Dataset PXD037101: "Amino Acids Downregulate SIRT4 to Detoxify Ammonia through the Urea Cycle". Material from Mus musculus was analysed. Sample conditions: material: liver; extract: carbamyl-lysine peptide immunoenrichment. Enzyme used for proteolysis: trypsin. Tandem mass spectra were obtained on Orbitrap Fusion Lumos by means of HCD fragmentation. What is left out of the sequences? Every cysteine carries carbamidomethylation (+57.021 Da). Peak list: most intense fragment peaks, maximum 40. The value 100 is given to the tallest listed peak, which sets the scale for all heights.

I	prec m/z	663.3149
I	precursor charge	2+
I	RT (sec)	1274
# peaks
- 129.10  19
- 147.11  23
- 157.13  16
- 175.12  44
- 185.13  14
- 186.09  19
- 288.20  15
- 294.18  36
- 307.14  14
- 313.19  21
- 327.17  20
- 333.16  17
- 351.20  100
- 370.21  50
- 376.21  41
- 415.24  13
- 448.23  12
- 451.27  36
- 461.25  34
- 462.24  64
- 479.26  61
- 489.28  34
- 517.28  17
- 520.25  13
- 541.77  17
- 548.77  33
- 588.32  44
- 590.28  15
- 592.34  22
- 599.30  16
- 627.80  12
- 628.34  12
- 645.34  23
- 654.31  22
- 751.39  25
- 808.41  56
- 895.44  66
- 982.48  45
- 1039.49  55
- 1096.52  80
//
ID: AGTGGSSGYHYLR
ID confidence: 99%
Formula: C57H84N18O19
Matched intensity: 46%
Protein: Tryptophan 2,3-dioxygenase (Tdo2, P48776)
Taxon: Mus musculus
Precursor neutral mass: 1324.615 Da
Order not shown by the fragments: none
Annotated peaks: {"y1": 175.12, "y2": 288.20, "y3": 451.27, "y4": 588.32, "y5": 751.39, "y6": 808.41, "y7": 895.44, "y7²⁺": 448.23, "y8": 982.48, "y9": 1039.49, "y9²⁺": 520.25, "y10": 1096.52, "y10²⁺": 548.77, "y11²⁺": 599.30, "y12²⁺": 627.80, "y11-H2O²⁺": 590.28, "precursor-H2O²⁺": 654.31}